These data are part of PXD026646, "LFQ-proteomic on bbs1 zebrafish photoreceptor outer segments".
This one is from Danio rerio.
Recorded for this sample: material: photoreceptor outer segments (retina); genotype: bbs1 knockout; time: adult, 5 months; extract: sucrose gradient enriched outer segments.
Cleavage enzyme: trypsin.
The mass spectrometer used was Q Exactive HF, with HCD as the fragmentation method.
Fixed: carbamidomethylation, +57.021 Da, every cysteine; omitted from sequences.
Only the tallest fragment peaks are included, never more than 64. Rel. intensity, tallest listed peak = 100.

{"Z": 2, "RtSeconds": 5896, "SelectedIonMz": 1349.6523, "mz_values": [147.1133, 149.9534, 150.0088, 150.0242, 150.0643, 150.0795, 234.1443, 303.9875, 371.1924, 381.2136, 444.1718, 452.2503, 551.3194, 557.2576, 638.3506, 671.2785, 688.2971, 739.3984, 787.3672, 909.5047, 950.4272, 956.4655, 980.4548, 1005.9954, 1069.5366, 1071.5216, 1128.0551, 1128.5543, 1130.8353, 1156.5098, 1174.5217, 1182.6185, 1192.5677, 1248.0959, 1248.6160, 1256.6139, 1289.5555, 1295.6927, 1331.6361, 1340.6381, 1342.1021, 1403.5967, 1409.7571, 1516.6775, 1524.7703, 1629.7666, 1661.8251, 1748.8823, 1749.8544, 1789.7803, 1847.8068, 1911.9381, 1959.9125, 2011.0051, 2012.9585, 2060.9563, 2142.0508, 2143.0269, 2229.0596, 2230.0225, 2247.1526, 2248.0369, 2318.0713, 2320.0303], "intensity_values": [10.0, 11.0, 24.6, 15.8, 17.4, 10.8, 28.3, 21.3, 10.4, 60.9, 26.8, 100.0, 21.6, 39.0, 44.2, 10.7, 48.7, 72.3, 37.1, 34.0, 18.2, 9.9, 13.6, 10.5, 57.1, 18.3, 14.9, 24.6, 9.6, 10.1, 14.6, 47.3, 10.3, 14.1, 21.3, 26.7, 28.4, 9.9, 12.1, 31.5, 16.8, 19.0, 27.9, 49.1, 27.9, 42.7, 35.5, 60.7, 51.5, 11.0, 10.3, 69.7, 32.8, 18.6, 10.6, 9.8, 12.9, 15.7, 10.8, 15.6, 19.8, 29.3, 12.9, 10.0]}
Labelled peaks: 147.1133 y1; 234.1443 y2; 371.1924 internal QEL; 381.2136 y3; 444.1718 b4; 452.2503 y4; 551.3194 y5; 557.2576 b5; 638.3506 y6; 671.2785 b6-17; 688.2971 b6; 739.3984 y7; 787.3672 b7; 909.5047 y9; 950.4272 b8; 956.4655 y17(2+); 980.4548 b17(2+); 1005.9954 y18(2+); 1069.5366 y10; 1071.5216 y19(2+); 1128.0551 y20(2+); 1128.5543 y20(2+) M+1; 1156.5098 b10-18; 1174.5217 b10; 1182.6185 y11; 1192.5677 y21(2+); 1248.0959 y22-17(2+); 1256.6139 y22(2+); 1289.5555 b11; 1295.6927 y12; 1340.6381 precursor-18(2+); 1403.5967 b12; 1409.7571 y13; 1516.6775 b13; 1524.7703 y14; 1629.7666 b14; 1661.8251 y15; 1748.8823 y16; 1789.7803 b15; 1911.9381 y17; 1959.9125 b17; 2011.0051 y18; 2060.9563 b18; 2142.0508 y19; 2229.0596 b20-18; 2230.0225 b20-17; 2318.0713 b21
ID: ADQELMVYSHDNIICGITSVAFSK
Confidence: 0.99
Modified residues: only the fixed ones; Chemical formula: C117H184N30O39S2; Theoretical neutral mass: 2697.2778 Da; Mass error: +4.5 ppm; Bond coverage: 21 of 23; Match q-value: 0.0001; Residues the ladder does not order: A1-D2, G16-I17